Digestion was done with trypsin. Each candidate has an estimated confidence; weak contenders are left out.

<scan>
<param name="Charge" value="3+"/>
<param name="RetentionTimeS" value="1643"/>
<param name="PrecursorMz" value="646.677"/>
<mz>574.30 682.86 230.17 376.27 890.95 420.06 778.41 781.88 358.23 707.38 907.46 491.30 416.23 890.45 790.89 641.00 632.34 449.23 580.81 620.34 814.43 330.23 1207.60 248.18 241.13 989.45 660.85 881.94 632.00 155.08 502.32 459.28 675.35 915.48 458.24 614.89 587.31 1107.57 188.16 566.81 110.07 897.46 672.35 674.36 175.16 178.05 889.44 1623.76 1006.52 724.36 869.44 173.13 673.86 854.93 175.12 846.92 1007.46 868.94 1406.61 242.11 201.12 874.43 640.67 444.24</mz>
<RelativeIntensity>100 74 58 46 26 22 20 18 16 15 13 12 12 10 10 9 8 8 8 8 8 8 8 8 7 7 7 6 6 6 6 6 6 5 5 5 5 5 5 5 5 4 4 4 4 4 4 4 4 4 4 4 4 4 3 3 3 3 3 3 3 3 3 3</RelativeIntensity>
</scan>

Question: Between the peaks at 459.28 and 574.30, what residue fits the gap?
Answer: The peaks are 115.02 apart, matching aspartate (D) with residue mass 115.03.

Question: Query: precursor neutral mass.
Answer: First m/z − 1.00728, then × 3: 1937.009 Da.

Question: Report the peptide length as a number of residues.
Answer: Residue count: 13.

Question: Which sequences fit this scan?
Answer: (tmt)-QTDTRTVEASEDK(tmt) [firm, 99%]

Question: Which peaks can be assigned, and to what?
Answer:
| m/z | ion |
|---|---|
| 376.27 | y1 |
| 491.30 | y2 |
| 620.34 | y3 |
| 707.38 | y4 |
| 778.41 | y5 |
| 907.46 | y6 |
| 1006.52 | y7 |
| 1107.57 | y8 |
| 632.34 | y9++ |
| 682.86 | y10++ |
| 358.23 | b1 |
| 459.28 | b2 |
| 574.30 | b3 |
| 675.35 | b4 |
| 416.23 | b5++ |
| 580.81 | b8++ |
| 724.36 | b11++ |
| 781.88 | b12++ |
| 889.44 | y6-H2O |
| 673.86 | y10-H2O++ |
| 674.36 | y10-NH3++ |
| 814.43 | b5-NH3 |
| 915.48 | b6-NH3 |
| 458.24 | b6-NH3++ |
| 330.23 | a1 |
| 640.67 | p-H2O+++ |
| 641.00 | p-NH3+++ |
| 173.13 | internal TV-CO |
| 201.12 | internal TV |
| 230.17 | whole tag |

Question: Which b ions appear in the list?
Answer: b1, b2, b3, b4, b5, b8, b11 and b12.

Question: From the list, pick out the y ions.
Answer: y1, y2, y3, y4, y5, y6, y7, y8, y9 and y10.

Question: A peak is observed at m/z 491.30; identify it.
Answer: That peak, m/z 491.30, is y2: the last 2 residues (DK), charge 1+.

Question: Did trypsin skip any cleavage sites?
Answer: 1, after R5.